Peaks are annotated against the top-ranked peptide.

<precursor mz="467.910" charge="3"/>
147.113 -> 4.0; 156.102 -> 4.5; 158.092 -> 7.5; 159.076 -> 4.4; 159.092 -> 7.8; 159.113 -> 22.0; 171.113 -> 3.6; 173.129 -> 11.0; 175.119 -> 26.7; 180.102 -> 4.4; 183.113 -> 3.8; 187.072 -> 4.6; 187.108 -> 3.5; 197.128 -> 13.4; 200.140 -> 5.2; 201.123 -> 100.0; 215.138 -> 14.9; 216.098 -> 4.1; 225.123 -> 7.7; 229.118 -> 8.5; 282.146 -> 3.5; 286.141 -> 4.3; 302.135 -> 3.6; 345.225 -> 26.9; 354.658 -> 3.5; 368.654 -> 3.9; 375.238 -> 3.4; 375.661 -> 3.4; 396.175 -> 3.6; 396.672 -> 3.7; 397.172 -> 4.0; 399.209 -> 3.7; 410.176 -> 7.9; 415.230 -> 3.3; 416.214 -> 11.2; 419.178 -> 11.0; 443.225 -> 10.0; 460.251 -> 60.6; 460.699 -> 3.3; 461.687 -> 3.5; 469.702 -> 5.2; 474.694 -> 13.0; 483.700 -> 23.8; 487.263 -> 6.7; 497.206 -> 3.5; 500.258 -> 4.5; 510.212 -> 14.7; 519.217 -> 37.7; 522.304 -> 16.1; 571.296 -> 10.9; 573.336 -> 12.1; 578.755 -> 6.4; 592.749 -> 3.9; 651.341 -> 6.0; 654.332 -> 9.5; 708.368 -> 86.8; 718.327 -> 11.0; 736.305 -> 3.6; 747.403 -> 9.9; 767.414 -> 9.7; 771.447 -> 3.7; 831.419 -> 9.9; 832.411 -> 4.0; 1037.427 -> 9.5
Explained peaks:
158.092 y_1-NH3
175.119 y_1
215.138 a_2
225.123 b_2-H2O
282.146 b_3-H2O
399.209 y_3
416.214 y_7^2+
500.258 y_4
571.296 y_5
654.332 y_6-CH4SO
718.327 y_6
767.414 y_7-CH4SO
831.419 b_8
Peptide matches:
- ELGASILM[Oxidation]ATHSR (90%)
PTMs: oxidation on M8
Matched intensity: 17%
Cleavages seen: 6 of 12
Observed mass: 1400.708 Da
Another precursor seems to contribute: DIGEFTVR/2 at m/z 468.74, with b_2 229.118, b_3 286.141, y_3 375.238, y_4 522.304, y_5 651.341, y_6 708.368

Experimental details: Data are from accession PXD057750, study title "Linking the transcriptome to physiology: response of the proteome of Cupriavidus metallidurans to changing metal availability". Sampled organism(s): Cupriavidus metallidurans CH34. Sample details: medium: Tris-buffered mineral salt medium with sodium gluconate. Digest: trypsin. Mass spectrometer: Orbitrap Exploris 480. Fragmentation method: HCD.